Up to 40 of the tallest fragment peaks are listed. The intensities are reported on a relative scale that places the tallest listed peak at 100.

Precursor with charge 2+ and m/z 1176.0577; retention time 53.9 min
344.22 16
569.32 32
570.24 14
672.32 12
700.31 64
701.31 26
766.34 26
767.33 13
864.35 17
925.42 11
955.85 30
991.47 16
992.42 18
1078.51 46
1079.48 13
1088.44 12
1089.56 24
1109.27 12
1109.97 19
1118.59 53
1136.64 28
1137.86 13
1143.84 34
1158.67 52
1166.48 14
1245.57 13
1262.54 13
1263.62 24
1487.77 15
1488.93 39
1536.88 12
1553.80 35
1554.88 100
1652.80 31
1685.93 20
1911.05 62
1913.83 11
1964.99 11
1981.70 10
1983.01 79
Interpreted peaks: 767.33 is y7+, 864.35 is y8+, 992.42 is y9+, 1089.56 is y10+, 1263.62 is y12+, 1554.88 is y14+, 1911.05 is y17+, 344.22 is b1+, 569.32 is b3+, 700.31 is b4+, 925.42 is b6+, 1088.44 is b7+, 1262.54 is b9+, 1487.77 is b11+, 766.34 is y8-H3PO4+, 991.47 is y10-H3PO4+, 1078.51 is y11-H3PO4+, 1553.80 is y15-H3PO4+, 1158.67 is b8-NH3+, 672.32 is a4+, 955.85 is y17++ or y18-H3PO4++, 1245.57 is b9-NH3+ or y12-H2O+, 570.24 is b3+ isotope, 701.31 is b4+ isotope, 1079.48 is y11-H3PO4+ isotope
Match: (+229.16)-NPQMPQYSSPQPGSALS(+79.97)PR (prob. 75%); (+229.16)-NPQMPQYSSPQPGS(+79.97)ALSPR (prob. 20%)
The peaks do not settle the modification site.
Protein: AT-rich interactive domain-containing protein 1A (ARID1A, O14497)
Precursor neutral mass: 2350.101 Da

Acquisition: Material from Homo sapiens was analysed. Experimental condition: strain: HEK293T; material: cells; extract: phosphopeptide enrichment (Fe-NTA); fraction: 5. Peptides were produced with trypsin as the protease. Note that the data were acquired on Orbitrap Fusion Lumos with CID fragmentation. Fragments were measured at unit resolution, so match them within 0.5 m/z.